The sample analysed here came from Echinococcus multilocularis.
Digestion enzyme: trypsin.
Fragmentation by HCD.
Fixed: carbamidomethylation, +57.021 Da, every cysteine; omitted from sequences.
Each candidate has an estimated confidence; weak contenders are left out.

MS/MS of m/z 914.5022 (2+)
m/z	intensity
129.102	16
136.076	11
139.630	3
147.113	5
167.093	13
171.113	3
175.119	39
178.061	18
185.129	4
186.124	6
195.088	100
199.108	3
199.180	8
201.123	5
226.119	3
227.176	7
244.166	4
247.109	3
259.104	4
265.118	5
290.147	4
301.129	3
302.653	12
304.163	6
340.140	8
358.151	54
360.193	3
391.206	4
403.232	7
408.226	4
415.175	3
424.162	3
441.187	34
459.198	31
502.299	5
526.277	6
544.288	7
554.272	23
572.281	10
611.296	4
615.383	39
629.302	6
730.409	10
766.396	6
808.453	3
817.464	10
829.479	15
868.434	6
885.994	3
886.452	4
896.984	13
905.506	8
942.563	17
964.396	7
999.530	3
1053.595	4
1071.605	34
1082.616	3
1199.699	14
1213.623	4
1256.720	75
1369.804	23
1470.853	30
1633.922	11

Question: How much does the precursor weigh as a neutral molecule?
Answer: Multiplying (m/z − 1.00728) by 2 gives a neutral mass of 1826.990 Da.

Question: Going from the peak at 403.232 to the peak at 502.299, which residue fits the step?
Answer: The peaks are 99.067 apart, matching valine (V) with residue mass 99.068.

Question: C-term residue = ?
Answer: R (arginine).

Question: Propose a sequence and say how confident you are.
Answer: GHYTIGKEIVDLVLDR (prob. 99%)

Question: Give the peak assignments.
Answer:
195.088: b2
1256.720: y11
358.151: b3
615.383: y5
175.119: y1
1071.605: y9
441.187: b4-H2O
459.198: b4
1470.853: y13
1369.804: y12
554.272: b5-H2O
942.563: y8
829.479: y7
1199.699: y10
167.093: a2
136.076: Imm-Y
1633.922: y14
817.464: y14++
730.409: y6
572.281: b5
340.140: b3-H2O
905.506: precursor-H2O++
403.232: y3
544.288: a5
629.302: b6
868.434: b8-H2O
186.124: internal-GK
502.299: y4
265.118: internal-YT
1213.623: b11
611.296: b6-H2O
1053.595: y9-H2O
290.147: y2
999.530: b9
301.129: internal-HY
885.994: y15++
808.453: y14-H2O++
171.113: internal-IG
247.109: internal-YT-H2O

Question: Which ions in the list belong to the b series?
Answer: b2, b3, b4, b5, b6, b9 and b11.

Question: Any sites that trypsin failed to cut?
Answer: Number missed: 1, directly after K7.

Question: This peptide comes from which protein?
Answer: Tubulin alpha chain (EmuJ_000886400, A0A068YD59), residues 165 to 180.